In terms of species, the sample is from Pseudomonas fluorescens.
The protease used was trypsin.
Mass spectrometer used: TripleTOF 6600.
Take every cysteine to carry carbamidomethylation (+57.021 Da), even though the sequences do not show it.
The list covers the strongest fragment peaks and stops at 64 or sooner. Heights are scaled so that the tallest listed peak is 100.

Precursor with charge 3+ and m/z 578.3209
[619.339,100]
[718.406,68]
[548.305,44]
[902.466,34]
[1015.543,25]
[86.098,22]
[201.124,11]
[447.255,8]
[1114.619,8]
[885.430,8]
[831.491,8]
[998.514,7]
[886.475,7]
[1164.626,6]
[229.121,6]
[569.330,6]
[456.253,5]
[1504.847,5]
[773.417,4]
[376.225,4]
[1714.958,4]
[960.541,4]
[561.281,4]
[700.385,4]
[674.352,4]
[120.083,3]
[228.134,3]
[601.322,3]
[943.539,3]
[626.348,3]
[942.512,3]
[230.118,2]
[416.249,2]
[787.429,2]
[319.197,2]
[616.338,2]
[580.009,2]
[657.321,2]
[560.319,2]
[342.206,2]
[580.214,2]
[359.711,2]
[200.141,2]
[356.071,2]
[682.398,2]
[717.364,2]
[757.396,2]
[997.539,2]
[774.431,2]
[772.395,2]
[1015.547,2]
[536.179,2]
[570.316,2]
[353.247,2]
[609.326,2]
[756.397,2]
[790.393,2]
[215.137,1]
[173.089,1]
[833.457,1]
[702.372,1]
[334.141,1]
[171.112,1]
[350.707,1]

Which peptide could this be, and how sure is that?
- DLINLGFEIVATAGTAK	0.99

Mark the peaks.
86.10: immonium L/I
120.08: immonium F
171.11: int LG
200.14: y2-18
201.12: a2
228.13: int IN
229.12: b2
319.20: y3
334.14: int GFE
342.21: b3
350.71: y8-18^2+
359.71: y8^2+
376.23: y4
416.25: y9^2+
447.26: y5
456.25: b4
548.31: y6
569.33: b5
601.32: y7-18
609.33: b6-17
619.34: y7
626.35: b6
700.39: y8-18
718.41: y8
756.40: b7-17
773.42: b7
831.49: y9
885.43: b8-17
902.47: b8
942.51: y10-18
960.54: y10
997.54: b9-18
998.51: b9-17
1015.55: b9
1114.62: b10
1164.63: y12
1504.85: y15